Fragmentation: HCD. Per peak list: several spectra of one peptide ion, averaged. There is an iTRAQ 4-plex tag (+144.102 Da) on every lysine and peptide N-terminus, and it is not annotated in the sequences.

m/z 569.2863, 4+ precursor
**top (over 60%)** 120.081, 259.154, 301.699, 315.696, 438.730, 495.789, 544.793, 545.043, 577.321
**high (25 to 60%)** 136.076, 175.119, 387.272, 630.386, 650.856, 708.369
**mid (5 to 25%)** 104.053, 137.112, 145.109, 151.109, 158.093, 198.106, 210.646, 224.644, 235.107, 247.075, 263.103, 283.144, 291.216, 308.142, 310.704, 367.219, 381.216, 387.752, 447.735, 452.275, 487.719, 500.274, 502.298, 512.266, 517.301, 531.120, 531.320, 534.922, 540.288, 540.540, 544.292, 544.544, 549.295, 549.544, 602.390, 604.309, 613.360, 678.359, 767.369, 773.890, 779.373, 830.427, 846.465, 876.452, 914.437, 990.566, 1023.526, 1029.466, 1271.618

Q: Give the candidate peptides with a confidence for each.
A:
* RFS(ph)IMDFYSEKDIVR - 99%

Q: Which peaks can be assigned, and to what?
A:
104.05 imm(M)
120.08 imm(F)
136.08 imm(Y)
145.11 whole tag
151.11 b1²⁺
158.09 y1-NH3
175.12 y1
224.64 b2²⁺
235.11 internal DF-CO
247.08 internal MD
259.15 b3-H3PO4²⁺
263.10 internal DF
308.14 b3²⁺
315.70 b4-H3PO4²⁺
381.22 b5-H3PO4²⁺
387.27 y3
387.75 y5²⁺
438.73 b6-H3PO4²⁺
452.28 y6²⁺
487.72 b6²⁺
495.79 y7²⁺
502.30 y4
512.27 b7-H3PO4²⁺
517.30 b3-H3PO4
544.79 prec-H3PO4⁴⁺
545.04 prec-H3PO4⁴⁺ M+1
577.32 y8²⁺
604.31 internal SEKD
630.39 b4-H3PO4
650.86 y9²⁺
708.37 y10²⁺
773.89 y11²⁺
830.43 y12²⁺
876.45 b6-H3PO4
990.57 y7
1023.53 b7-H3PO4

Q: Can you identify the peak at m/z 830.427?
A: Ion y12²⁺ is the peak at m/z 830.427: the last 12 residues (IMDFYSEKDIVR), charge 2+.

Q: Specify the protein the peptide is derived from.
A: Dynamin-binding protein (Dnmbp, Q6TXD4), residues 575 to 589.

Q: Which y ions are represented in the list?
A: y1, y3, y4, y5, y6, y7, y8, y9, y10, y11 and y12.

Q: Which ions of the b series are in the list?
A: b1, b2, b3 and b6.